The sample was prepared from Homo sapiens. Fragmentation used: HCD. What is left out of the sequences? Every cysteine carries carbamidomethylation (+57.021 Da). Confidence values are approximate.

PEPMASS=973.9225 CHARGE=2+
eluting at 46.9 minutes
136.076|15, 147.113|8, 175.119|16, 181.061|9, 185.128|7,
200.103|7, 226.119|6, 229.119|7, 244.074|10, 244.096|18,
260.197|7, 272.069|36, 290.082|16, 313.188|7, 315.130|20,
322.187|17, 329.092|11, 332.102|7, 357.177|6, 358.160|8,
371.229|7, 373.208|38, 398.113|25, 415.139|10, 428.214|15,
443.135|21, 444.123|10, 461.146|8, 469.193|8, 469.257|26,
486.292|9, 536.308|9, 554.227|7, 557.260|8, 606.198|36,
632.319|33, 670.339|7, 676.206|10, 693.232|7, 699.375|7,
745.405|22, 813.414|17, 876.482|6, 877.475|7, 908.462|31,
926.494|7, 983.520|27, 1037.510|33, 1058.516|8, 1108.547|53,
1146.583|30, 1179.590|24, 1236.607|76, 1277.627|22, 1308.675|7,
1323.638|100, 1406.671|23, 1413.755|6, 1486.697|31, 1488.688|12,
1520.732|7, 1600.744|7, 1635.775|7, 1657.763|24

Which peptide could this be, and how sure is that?
ECGNYSGAAEYLYFFR
Reliability: 0.99
Runners-up: none in contention

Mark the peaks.
175.12 [y1] | 322.19 [y2] | 469.26 [y3] | 632.32 [y4] | 745.41 [y5] | 908.46 [y6] | 1037.51 [y7] | 1108.55 [y8] | 1179.59 [y9] | 1236.61 [y10] | 1323.64 [y11] | 1486.70 [y12] | 1600.74 [y13] | 1657.76 [y14] | 290.08 [b2] | 461.15 [b4] | 272.07 [b2-H2O] | 329.09 [b3-H2O] | 443.14 [b4-H2O] | 444.12 [b4-NH3] | 606.20 [b5-H2O] | 693.23 [b6-H2O] | 200.10 [internal-GAA] | 332.10 [internal-CGN] | 136.08 [imm. Y]

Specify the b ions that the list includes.
b2 and b4.

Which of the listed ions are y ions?
y1, y2, y3, y4, y5, y6, y7, y8, y9, y10, y11, y12, y13 and y14.

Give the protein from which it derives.
Eukaryotic translation initiation factor 3 subunit E (EIF3E, P60228), residues 140 to 155.

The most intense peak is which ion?
m/z 1323.638: y11, the last 11 residues (SGAAEYLYFFR), charge 1+.